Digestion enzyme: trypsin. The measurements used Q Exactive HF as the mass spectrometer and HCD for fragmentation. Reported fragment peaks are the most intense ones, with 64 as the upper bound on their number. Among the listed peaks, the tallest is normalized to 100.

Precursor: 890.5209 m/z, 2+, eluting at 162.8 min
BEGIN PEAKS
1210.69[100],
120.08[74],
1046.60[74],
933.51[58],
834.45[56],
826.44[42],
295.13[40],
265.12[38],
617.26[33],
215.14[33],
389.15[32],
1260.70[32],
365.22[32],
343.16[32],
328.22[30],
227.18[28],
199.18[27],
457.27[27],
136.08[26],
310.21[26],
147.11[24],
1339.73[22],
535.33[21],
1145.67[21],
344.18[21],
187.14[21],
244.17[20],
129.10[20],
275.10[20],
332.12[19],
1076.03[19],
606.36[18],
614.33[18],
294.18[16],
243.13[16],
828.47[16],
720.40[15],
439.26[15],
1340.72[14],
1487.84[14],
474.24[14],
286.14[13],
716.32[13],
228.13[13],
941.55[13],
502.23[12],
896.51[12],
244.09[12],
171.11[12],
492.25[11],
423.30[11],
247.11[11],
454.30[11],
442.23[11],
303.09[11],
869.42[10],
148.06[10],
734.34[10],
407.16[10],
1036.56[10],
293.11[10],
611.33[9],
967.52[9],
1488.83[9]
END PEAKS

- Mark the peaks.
  - 129.10: y1-18
- 147.11: y1
- 199.18: a2
- 227.18: b2
- 244.17: y2
- 310.21: b3-18
- 328.22: b3
- 344.18: int(TLE)
- 423.30: b4-18
- 454.30: y4
- 457.27: int(LTLE)
- 614.33: y5
- 828.47: y7
- 941.55: y8
- 1210.69: y11
- 1339.73: y12

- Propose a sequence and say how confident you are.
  {"ILTLEPTALTIC(cam)PIPK": "99%"}
Probable co-eluting peptide: EYGGLDVLVNNAGIAFK (2+), giving b2 293.11, y2 294.18, y3 365.22, b4 407.16, y5 535.33, y6 606.36, y7 720.40, b7 734.34, y8 834.45, y9 933.51, y10 1046.60, y11 1145.67, y12 1260.70